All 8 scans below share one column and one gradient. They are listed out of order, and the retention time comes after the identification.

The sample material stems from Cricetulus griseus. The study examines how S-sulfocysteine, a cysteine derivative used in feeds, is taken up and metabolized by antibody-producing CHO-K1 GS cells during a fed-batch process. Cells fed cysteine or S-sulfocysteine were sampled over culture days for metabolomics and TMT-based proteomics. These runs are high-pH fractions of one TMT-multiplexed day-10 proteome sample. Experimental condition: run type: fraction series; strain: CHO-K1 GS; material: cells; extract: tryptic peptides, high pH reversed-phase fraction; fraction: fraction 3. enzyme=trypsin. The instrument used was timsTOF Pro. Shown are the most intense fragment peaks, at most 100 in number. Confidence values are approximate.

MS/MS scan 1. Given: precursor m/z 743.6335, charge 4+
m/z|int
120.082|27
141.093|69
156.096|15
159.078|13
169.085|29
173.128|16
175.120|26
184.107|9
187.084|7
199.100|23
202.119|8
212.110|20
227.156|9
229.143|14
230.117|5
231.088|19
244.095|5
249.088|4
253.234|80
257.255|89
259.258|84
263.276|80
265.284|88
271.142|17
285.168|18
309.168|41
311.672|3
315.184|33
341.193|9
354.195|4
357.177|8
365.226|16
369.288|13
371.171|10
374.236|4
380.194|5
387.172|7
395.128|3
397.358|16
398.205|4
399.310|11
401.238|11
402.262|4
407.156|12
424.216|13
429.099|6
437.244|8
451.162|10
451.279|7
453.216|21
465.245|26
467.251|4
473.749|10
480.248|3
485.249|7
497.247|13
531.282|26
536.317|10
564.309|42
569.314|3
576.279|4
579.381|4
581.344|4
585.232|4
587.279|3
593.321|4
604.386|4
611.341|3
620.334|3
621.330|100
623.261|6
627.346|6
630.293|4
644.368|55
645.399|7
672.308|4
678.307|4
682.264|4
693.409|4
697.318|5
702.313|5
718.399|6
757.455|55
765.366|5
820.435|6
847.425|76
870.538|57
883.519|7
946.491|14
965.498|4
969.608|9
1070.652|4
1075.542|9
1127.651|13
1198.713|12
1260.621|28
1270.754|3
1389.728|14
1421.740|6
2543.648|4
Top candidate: [+304.2071]-C[+57.0215]VGPEVENAC[+57.0215]ANPAAGTVILLENLR
Assignment confidence: very strong
Annotated peaks:
- y1, 175.12
- int. LEN, 357.18
- int. PAAGT, 398.21
- a1, 437.24
- b1, 465.25
- y4, 531.28
- a2, 536.32
- b2, 564.31
- b3, 621.33
- y5-NH3, 627.35
- y5, 644.37
- b4, 718.40
- y6, 757.46
- b5, 847.43
- y7, 870.54
- b6, 946.49
- y8, 969.61
- y9, 1070.65
- b7, 1075.54
- y11, 1198.71
- b9, 1260.62
Eluted at 159.6 min

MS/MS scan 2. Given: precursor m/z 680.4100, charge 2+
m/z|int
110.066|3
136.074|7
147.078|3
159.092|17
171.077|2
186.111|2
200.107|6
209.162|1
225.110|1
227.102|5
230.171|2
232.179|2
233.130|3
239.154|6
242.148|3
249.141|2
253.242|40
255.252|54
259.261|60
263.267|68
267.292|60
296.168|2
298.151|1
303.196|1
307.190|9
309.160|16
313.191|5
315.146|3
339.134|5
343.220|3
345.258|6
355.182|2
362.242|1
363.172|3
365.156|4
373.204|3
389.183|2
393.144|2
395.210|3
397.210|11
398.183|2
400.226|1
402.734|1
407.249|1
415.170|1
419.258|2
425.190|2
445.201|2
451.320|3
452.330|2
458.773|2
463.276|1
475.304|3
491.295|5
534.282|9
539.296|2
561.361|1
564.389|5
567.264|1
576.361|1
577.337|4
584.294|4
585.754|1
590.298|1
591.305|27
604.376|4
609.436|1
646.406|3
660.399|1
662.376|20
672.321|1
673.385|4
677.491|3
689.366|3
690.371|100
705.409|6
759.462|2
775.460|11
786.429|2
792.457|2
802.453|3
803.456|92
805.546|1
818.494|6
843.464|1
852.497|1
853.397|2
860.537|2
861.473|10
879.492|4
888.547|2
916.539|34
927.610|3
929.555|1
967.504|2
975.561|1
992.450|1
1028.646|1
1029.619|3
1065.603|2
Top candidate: [+304.2071]-NDGVLLLQAL
Assignment confidence: very strong
Annotated peaks:
- b1, 419.26
- b2, 534.28
- b3, 591.31
- a4, 662.38
- b4, 690.37
- a5, 775.46
- b5-NH3, 786.43
- b5, 803.46
- a6, 888.55
- b6, 916.54
- b7, 1029.62
Eluted at 166.2 min

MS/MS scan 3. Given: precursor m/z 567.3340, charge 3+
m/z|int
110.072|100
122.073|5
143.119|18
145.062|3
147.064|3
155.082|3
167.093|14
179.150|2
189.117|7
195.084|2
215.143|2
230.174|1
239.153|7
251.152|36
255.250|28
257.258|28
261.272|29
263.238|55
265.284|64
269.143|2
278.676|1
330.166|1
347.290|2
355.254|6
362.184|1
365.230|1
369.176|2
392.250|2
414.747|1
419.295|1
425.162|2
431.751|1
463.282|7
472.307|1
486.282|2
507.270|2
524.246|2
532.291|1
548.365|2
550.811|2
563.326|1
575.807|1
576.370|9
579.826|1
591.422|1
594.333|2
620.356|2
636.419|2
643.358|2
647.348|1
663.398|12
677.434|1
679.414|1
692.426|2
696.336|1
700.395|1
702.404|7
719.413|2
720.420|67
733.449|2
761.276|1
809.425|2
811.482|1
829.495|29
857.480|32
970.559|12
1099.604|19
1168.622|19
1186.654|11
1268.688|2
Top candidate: [+304.2071]-SALSGHLESVILGL
Assignment confidence: very strong
Annotated peaks:
- H immonium, 110.07
- int. SG, 145.06
- int. HL, 251.15
- int. LES, 330.17
- b1, 392.25
- b2, 463.28
- a3, 548.37
- b3, 576.37
- b10++, 643.36
- b4, 663.40
- a5, 692.43
- b5-H2O, 702.40
- b5, 720.42
- b6, 857.48
- b7, 970.56
- b8, 1099.60
- b9-H2O, 1168.62
- b9, 1186.65
Eluted at 159.1 min

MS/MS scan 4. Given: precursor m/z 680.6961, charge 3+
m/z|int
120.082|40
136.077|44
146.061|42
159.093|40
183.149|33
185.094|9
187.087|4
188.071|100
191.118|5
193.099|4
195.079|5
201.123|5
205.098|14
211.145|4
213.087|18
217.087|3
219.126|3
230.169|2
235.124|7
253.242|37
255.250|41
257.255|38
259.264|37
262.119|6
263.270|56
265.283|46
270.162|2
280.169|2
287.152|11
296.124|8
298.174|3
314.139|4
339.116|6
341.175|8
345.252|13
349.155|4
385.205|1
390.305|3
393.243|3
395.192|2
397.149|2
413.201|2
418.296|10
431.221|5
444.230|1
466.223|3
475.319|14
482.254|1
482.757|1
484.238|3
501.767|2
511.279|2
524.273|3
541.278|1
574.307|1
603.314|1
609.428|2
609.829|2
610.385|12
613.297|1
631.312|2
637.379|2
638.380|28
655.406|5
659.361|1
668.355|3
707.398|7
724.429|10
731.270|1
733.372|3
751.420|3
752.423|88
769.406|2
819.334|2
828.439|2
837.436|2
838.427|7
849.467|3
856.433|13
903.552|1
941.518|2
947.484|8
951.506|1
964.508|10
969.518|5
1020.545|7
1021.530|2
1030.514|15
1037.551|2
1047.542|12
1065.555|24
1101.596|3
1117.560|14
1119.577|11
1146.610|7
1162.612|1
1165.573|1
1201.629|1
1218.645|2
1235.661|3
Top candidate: [+304.2071]-IGYNPDTVAFVPISGW
Assignment confidence: very strong
Annotated peaks:
- F immonium, 120.08
- Y immonium, 136.08
- W immonium, 159.09
- y1-H2O, 187.09
- y1, 205.10
- y2, 262.12
- int. PIS, 298.17
- y3, 349.16
- a1, 390.31
- int. PDTV, 413.20
- b1, 418.30
- y4-H2O, 444.23
- b2, 475.32
- int. PDTVA, 484.24
- y5-H2O, 541.28
- a3, 610.39
- int. PDTVAF, 631.31
- b3, 638.38
- a4, 724.43
- b4, 752.42
- b5, 849.47
- b6-NH3, 947.48
- b6, 964.51
- p++, 1020.55
- b7-H2O, 1047.54
- b7, 1065.56
- b8-H2O, 1146.61
- b9-NH3, 1218.65
- b9, 1235.66
Eluted at 171.7 min

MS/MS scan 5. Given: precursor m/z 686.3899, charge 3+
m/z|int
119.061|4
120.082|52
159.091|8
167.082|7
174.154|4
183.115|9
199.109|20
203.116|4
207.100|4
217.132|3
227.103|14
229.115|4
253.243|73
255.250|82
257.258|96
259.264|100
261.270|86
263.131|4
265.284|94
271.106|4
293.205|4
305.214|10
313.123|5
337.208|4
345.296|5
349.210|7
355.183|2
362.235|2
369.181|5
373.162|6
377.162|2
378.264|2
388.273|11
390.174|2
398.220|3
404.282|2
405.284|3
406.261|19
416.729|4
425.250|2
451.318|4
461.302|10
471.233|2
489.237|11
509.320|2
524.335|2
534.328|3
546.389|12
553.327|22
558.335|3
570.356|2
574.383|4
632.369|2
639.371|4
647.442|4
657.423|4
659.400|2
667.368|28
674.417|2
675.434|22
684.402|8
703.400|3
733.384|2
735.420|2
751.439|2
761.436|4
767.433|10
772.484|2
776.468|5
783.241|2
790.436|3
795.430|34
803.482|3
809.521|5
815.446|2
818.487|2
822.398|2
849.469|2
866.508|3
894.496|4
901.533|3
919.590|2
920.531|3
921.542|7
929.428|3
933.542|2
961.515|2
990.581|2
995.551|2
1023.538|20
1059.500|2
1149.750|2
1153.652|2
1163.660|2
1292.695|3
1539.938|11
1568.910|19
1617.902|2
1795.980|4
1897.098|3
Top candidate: [+304.2071]-TFNQVEIK[+304.2071]PEMI
Assignment confidence: very strong
Annotated peaks:
- F immonium, 120.08
- cleaved tag, 305.21
- a1, 378.26
- int. FNQ, 390.17
- b1, 406.26
- y4, 489.24
- b2, 553.33
- a3, 639.37
- int. EIK[+304.2071]-H2O, 657.42
- int. K[+304.2071]PE, 659.40
- b3, 667.37
- int. EIK[+304.2071], 675.43
- a4, 767.43
- int. EIK[+304.2071]P, 772.48
- int. K[+304.2071]PEM, 790.44
- b4, 795.43
- b5, 894.50
- y5, 921.54
- b6, 1023.54
- y7, 1163.66
- b8, 1568.91
Eluted at 132.7 min

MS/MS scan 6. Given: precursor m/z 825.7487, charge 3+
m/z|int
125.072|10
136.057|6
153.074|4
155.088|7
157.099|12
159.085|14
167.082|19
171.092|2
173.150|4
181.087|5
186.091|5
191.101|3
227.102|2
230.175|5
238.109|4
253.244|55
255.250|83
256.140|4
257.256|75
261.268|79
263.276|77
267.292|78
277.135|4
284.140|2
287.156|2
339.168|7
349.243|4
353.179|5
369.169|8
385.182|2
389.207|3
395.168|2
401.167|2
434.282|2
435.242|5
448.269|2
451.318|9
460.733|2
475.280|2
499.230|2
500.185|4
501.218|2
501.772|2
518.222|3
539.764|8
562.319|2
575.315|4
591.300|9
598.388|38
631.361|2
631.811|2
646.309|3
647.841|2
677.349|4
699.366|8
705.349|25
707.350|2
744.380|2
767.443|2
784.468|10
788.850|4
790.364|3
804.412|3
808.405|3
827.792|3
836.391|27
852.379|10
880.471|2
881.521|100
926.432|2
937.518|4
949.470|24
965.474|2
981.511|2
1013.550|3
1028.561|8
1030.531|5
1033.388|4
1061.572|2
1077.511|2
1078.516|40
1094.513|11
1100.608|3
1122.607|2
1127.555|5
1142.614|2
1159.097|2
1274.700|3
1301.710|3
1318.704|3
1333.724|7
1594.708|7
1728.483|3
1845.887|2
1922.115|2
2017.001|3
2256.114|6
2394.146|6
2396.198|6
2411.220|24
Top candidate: [+304.2071]-NGDNMLEPSANM[+15.9949]PWFK[+304.2071]
Assignment confidence: very strong
Annotated peaks:
- y1, 451.32
- b3, 591.30
- y2, 598.39
- y9++, 699.37
- b4, 705.35
- y3-NH3, 767.44
- y3, 784.47
- p-CH4SO+++, 804.41
- b5, 836.39
- y4, 881.52
- b6, 949.47
- y5, 1028.56
- b7, 1078.52
- y6, 1142.61
- y9-CH4SO, 1333.72
- b12, 1594.71
Eluted at 135.3 min

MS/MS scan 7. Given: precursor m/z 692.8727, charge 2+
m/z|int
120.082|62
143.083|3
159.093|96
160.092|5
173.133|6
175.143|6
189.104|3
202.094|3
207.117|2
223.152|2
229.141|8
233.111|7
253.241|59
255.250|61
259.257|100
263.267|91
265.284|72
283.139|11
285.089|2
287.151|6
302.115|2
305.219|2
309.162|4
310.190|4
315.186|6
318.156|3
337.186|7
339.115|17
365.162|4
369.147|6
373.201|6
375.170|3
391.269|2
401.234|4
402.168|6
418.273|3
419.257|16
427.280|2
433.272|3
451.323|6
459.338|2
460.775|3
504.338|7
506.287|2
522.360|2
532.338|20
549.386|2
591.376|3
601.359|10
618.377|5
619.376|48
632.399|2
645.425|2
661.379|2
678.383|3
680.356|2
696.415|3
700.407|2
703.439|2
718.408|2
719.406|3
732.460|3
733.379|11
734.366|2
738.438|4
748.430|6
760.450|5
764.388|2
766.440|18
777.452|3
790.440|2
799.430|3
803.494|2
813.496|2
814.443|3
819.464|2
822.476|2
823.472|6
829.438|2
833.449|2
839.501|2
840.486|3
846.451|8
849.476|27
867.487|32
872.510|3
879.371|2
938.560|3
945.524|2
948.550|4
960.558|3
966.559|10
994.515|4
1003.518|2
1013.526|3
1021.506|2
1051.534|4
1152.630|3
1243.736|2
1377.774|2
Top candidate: [+304.2071]-NISFTVWDV
Assignment confidence: very strong
Annotated peaks:
- F immonium, 120.08
- W immonium, 159.09
- y2, 233.11
- a1, 391.27
- b1, 419.26
- a2, 504.34
- b2, 532.34
- a3, 591.38
- b3-H2O, 601.36
- b3, 619.38
- b4-H2O, 748.43
- b4, 766.44
- b5-H2O, 849.48
- b5, 867.49
- a6, 938.56
- b6-H2O, 948.55
- b6, 966.56
- b7, 1152.63
Eluted at 164.2 min

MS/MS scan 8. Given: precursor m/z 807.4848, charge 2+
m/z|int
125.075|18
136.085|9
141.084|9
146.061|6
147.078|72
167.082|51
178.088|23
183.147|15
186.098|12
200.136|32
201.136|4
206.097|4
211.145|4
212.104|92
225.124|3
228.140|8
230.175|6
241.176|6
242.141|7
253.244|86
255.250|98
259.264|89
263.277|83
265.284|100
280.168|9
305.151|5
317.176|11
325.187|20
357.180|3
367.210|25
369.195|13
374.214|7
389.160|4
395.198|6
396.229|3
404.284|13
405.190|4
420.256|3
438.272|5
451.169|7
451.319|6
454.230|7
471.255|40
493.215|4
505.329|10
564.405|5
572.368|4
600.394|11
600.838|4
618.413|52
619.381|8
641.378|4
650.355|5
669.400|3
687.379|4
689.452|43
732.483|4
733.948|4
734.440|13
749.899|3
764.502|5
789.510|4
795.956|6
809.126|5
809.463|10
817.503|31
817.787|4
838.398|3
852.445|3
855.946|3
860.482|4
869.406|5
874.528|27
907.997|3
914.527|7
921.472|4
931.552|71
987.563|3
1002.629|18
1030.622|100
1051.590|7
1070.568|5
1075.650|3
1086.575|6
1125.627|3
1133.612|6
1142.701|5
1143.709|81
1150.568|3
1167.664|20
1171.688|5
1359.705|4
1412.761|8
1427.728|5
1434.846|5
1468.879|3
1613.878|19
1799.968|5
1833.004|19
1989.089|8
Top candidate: [+304.2071]-VTIAQGGVLPNIQ
Assignment confidence: very strong
Annotated peaks:
- y1, 147.08
- int. LPN, 325.19
- y3-NH3, 357.18
- b1, 404.28
- int. LPNI, 438.27
- y4-NH3, 454.23
- y4, 471.26
- b2, 505.33
- b3, 618.41
- b4, 689.45
- a5, 789.51
- b5, 817.50
- b6, 874.53
- b7-NH3, 914.53
- b7, 931.55
- a8, 1002.63
- b8, 1030.62
- b9, 1143.71
Eluted at 135.9 min